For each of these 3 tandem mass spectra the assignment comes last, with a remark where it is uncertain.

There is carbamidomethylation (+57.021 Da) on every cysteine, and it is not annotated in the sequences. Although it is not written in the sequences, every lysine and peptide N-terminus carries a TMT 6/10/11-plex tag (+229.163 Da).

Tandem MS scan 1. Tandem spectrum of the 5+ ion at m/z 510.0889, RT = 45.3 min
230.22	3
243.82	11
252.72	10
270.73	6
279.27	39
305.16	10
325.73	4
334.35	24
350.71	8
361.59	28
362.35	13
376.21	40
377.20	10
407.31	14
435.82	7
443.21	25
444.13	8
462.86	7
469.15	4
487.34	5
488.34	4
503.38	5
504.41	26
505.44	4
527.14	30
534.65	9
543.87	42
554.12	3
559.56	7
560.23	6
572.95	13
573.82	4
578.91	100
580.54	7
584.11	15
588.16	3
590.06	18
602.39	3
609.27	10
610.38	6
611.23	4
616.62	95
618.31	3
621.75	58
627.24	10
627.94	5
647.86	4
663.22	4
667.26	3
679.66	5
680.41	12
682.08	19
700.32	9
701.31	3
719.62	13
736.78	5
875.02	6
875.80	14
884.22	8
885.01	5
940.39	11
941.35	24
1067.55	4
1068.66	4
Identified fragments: y(1) at 376.21; y(2) at 504.41; y(2) 2+ at 252.72; y(3) at 667.26; y(3) 2+ at 334.35; y(8) 2+ at 647.86; y(13) 3+ at 578.91; y(14) 3+ at 616.62; b(2) at 443.21; b(5) 2+ at 407.31; b(10) 2+ at 627.24; b(14) 2+ at 884.22; b(15) 2+ at 940.39; y(2)-NH3 at 487.34; b(4) or b(11) 2+ at 700.32; y(1) isotope at 377.20; b(2) isotope at 444.13; y(2) isotope at 505.44
First choice: VNPCIGGVILFHETLYQK
Match probability: 0.99
Monoisotopic mass: 2545.4132 Da; Mass error: -2.0 ppm; Residues whose order the peaks leave open: V1-N2, P3-C4, G6-L10, F11-T14

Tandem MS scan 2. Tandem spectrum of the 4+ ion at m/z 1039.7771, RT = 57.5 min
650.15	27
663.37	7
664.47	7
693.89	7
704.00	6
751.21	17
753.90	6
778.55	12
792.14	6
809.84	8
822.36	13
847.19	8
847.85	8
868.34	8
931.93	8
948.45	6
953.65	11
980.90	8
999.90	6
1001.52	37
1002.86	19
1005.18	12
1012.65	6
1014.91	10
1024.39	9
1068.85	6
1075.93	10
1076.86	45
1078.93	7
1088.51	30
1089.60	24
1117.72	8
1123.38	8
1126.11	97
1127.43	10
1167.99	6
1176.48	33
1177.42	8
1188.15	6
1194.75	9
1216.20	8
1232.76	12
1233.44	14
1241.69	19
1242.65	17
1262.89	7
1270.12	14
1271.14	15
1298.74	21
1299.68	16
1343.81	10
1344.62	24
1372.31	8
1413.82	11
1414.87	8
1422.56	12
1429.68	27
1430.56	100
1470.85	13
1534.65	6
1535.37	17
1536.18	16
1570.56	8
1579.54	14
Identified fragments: y(6) at 663.37; y(9) at 1001.52; y(10) at 1088.51; y(12) at 1298.74; y(12) 2+ at 650.15; y(13) at 1413.82; y(14) at 1470.85; b(11) 2+ at 753.90; b(15) 2+ at 1005.18; b(19) 2+ at 1176.48; b(20) 2+ at 1241.69; b(21) 2+ at 1270.12; b(22) 2+ at 1343.81; b(23) 2+ at 1372.31; b(24) 2+ at 1429.68; b(26) 2+ at 1534.65; b(20)-H2O 2+ at 1232.76; y(10) isotope at 1089.60; y(12) isotope at 1299.68; y(13) isotope at 1414.87
First choice: QTIAHQQQQLTNLQM(ox)AAVTMGFGDPLSPLQSMAAQR
Match probability: 0.75
Alternative assignments: QTIAHQQQQLTNLQMAAVTM(ox)GFGDPLSPLQSMAAQR 0.15
The fragments leave the site open.

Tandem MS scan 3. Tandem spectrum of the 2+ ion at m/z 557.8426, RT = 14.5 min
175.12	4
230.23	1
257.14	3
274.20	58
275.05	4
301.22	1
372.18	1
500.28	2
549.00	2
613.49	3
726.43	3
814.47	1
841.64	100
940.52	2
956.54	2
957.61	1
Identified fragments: nothing assigned
First choice: unknown

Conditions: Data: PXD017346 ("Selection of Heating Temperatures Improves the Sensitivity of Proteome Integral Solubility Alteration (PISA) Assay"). The sample originates from Homo sapiens. Lysates reduced (TCEP), alkylated (iodoacetamide), SP3 on-bead Lys-C/trypsin digestion, TMT labelling, pooling, high-pH reversed-phase fractionation into 24 fractions; LC-MS/MS with FAIMS on Orbitrap Fusion. The sample: material: cell line lysate. Proteins were digested with trypsin. Spectra were recorded on Orbitrap Fusion using CID fragmentation. Fragment masses are of low resolution, good to about 0.5 m/z.